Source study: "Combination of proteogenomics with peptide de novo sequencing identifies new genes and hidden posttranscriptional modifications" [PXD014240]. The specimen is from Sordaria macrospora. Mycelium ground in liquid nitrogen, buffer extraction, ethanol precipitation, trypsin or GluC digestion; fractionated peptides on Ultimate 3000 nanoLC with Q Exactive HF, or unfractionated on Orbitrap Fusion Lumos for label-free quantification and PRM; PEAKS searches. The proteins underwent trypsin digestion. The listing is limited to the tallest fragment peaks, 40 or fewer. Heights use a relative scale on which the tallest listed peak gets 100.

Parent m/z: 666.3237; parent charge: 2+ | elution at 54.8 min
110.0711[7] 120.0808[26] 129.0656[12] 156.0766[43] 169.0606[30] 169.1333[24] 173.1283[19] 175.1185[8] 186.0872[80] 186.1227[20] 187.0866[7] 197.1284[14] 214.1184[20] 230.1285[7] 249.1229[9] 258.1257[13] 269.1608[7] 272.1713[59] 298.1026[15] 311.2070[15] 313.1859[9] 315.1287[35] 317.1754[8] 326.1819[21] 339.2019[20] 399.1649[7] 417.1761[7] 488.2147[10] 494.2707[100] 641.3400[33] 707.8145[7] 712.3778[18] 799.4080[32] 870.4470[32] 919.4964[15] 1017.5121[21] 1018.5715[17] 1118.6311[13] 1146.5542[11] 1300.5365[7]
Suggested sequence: GQEFASAFPAGIH
Confidence: near certain, 99%
Close rivals: nothing close
Molecular formula: C61H86N16O18; Theoretical neutral mass: 1330.6306 Da; Precursor mass error: +1.7 ppm; Backbone bonds with an ion: 10 of 12; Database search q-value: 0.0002; From protein: beta-glucosidase (SMACR_03290, A0A8S9A298); Residues: 159-171; Specificity: one end was not made by the enzyme; Residues whose order the peaks leave open: G1-Q2, P9-A10
Fragment annotation:
110.07 imm. H
120.08 imm. F
129.07 int(AG)
156.08 y1
169.06 b2-NH3
186.09 b2
269.16 y2
298.10 b3-NH3
315.13 b3
326.18 y3
339.20 int(PAGI)
494.27 y5
641.34 y6
712.38 y7
799.41 y8
870.45 y9
1017.51 y10
1146.55 y11